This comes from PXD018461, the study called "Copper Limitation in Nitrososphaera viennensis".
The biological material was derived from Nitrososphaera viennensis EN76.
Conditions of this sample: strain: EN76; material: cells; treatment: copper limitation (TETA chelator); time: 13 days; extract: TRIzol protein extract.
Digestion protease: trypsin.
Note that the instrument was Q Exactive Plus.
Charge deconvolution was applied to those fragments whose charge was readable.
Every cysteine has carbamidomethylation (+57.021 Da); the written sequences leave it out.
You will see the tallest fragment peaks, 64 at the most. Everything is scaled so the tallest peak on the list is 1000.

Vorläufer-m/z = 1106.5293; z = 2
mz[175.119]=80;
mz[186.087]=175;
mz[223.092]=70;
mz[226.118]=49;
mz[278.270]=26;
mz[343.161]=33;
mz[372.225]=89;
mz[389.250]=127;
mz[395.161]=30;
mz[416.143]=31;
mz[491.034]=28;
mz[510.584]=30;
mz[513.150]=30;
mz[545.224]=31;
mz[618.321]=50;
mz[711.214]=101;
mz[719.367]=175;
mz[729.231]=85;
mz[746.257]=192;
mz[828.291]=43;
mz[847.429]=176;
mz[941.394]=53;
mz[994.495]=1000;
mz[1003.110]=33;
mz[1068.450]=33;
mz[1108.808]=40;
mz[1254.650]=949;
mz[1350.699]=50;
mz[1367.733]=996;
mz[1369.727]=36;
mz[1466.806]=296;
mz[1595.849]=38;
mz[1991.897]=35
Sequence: NADDSNEVLFIFQTNDLTR, probability 99%
Modified residues: none | Precursor mass error: -0.2 ppm | Bond coverage: 12 of 18 | Taxon: Nitrososphaera viennensis | Residues the ladder does not order: N1-A2, S5-N6, F10-I11, N15-D16, L17-T18
Explained peaks:
m/z 175.119: y1
m/z 186.087: b2
m/z 343.161: int NEV
m/z 372.225: y3-NH3
m/z 389.250: y3
m/z 416.143: b4
m/z 618.321: y5
m/z 719.367: y6
m/z 729.231: b7-NH3
m/z 746.257: b7
m/z 828.291: b8-NH3
m/z 847.429: y7
m/z 941.394: b9-NH3
m/z 994.495: y8
m/z 1254.650: y10
m/z 1350.699: y11-NH3
m/z 1367.733: y11
m/z 1466.806: y12
m/z 1595.849: y13